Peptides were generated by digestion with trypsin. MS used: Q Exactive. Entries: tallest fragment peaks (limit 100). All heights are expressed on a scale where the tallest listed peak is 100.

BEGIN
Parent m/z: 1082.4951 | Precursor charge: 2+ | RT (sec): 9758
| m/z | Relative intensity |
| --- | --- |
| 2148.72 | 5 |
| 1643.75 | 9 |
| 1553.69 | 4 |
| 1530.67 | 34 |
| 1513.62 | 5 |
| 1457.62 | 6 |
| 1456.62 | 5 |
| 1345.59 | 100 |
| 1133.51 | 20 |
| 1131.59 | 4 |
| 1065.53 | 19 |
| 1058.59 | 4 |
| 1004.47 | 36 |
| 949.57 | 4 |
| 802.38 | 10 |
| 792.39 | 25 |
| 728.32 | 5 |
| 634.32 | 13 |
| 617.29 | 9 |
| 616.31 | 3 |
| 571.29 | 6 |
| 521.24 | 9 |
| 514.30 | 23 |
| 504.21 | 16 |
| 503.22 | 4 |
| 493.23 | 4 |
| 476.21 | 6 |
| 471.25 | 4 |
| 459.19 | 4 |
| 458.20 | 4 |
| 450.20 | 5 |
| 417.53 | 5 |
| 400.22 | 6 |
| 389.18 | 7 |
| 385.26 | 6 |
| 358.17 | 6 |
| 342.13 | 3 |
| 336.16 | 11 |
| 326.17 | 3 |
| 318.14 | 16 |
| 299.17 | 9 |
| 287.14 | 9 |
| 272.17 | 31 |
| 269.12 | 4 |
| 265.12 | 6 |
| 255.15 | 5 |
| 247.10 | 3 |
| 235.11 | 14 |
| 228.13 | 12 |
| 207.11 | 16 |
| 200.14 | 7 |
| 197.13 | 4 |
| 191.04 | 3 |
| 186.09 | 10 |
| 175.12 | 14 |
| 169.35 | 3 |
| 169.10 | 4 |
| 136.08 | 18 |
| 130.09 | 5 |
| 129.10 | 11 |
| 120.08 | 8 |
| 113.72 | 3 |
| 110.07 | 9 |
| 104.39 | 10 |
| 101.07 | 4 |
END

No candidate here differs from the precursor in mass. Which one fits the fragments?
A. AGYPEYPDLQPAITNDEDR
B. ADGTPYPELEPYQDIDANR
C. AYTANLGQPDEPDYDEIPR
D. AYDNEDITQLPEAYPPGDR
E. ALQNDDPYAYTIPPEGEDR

C. Ion types: b and y; matched: 2 for A, 1 for B, 14 for C, 2 for D and 2 for E.

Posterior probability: 0.99
Ion assignments:
175.12 y1
272.17 y2
385.26 y3
514.30 y4
792.39 y6
1004.47 y8
1133.51 y9
1345.59 y11
1530.67 y13
1643.75 y14
235.11 b2
336.16 b3
521.24 b5
634.32 b6
255.15 y2-NH3
1456.62 y12-NH3
728.32 y12-H2O 2+
318.14 b3-H2O
389.18 b4-H2O
503.22 b5-H2O
504.21 b5-NH3
616.31 b6-H2O
617.29 b6-NH3
802.38 b8-NH3
207.11 a2
186.09 internal-AN
200.14 internal-NL-CO
228.13 internal-NL
265.12 internal-YT
269.12 internal-TAN-H2O
287.14 internal-TAN
299.17 internal-ANL
342.13 internal-PDE
450.20 internal-YTAN
101.07 immonium Q
136.08 immonium Y
1457.62 y12-NH3 13C